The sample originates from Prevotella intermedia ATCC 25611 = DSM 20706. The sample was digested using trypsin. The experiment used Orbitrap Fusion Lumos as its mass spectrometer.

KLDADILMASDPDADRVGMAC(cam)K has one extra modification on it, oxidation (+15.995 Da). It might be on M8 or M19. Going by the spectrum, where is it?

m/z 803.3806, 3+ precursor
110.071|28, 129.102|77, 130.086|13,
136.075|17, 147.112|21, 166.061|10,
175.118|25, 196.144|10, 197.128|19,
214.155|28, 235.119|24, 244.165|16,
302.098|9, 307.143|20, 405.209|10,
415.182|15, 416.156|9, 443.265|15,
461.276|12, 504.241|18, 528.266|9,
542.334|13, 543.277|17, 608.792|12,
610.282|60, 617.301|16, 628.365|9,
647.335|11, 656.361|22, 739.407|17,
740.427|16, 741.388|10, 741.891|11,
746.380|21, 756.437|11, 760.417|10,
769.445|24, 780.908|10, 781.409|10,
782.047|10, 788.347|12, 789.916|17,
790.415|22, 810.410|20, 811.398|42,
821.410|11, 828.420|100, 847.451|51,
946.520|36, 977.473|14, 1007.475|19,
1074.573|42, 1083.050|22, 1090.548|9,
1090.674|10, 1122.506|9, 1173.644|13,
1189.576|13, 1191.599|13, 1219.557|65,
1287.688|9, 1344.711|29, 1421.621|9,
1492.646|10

The modification is placed on M8, which gives KLDADILM(ox)ASDPDADRVGMAC(cam)K. When tested against y9(2+) at 504.241, y11(2+) at 610.282 and y11 at 1219.557, the placement at M8 holds and the placement at M19 does not.

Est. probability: 99%
Fragment matches: 147.112: y1, 307.143: y2, 821.410: y7, 1007.475: y9, 504.241: y9(2+), 1122.506: y10, 1219.557: y11, 610.282: y11(2+), 1421.621: y13, 1492.646: y14, 543.277: b5, 656.361: b6, 769.445: b7, 1189.576: b11, 129.102: y1-H2O, 130.086: y1-NH3, 628.365: a6, 782.047: p-CH4SO(3+), 302.098: int. DAD, 415.182: int. LDAD
Likely also present: QLSLDRDPHGNVQVSLIETER (3+, m/z 802.75): 175.118: y1, 405.209: y3, 647.335: y5, 760.417: y6, 828.420: b7, 847.451: y7, 946.520: y8, 1074.573: y9, 1173.644: y10, 1287.688: y11, 1344.711: y12